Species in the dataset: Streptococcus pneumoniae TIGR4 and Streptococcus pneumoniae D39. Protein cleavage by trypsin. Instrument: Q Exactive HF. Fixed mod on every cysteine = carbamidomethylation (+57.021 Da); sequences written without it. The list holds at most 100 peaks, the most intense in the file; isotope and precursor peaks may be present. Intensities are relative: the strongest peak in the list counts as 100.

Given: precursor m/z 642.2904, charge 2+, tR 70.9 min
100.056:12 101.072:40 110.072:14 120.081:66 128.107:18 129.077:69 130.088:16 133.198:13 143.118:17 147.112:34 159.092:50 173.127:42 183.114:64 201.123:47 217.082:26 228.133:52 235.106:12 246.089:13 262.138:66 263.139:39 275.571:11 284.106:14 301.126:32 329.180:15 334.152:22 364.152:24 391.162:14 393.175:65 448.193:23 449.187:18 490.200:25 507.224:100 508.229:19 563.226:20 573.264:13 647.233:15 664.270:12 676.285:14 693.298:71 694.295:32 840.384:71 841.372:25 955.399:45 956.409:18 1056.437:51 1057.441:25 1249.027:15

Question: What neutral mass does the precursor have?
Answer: Mass (neutral) 1282.566 Da, computed as (m/z − 1.00728) × 2.

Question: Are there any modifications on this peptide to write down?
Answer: No, there is none to report.

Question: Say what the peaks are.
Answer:
y1: 147.112
y2: 262.138
y3: 393.175
y4: 507.224
y5: 693.298
y7: 955.399
y8: 1056.437
b3: 228.133
b4: 329.180
y1-NH3: 130.088
y4-NH3: 490.200
y5-NH3: 676.285
b6-H2O: 573.264
a2: 101.072
int VT-CO: 173.127
int VT-H2O: 183.114
int VT: 201.123
int TD: 217.082
int NM: 246.089
int WN: 301.126
int FW: 334.152
int TDF: 364.152
int FWN: 448.193
int DFWN: 563.226
immonium F: 120.081
immonium W: 159.092
y4+i: 508.229
y5+i: 694.295
y7+i: 956.409
y8+i: 1057.441

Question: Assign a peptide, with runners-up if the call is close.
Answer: GAVTDFWNMDK 99%

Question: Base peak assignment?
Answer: What appears at m/z 507.224 is y4, namely the last 4 residues (NMDK), charge 1+.

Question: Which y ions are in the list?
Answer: y1, y2, y3, y4, y5, y7 and y8.

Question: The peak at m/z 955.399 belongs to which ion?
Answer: m/z 955.399 = y7; the last 7 residues (DFWNMDK), charge 1+.

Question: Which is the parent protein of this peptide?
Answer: Dihydroxy-acid dehydratase (ilvD, Q04I44, Streptococcus pneumoniae), residues 553 to 563.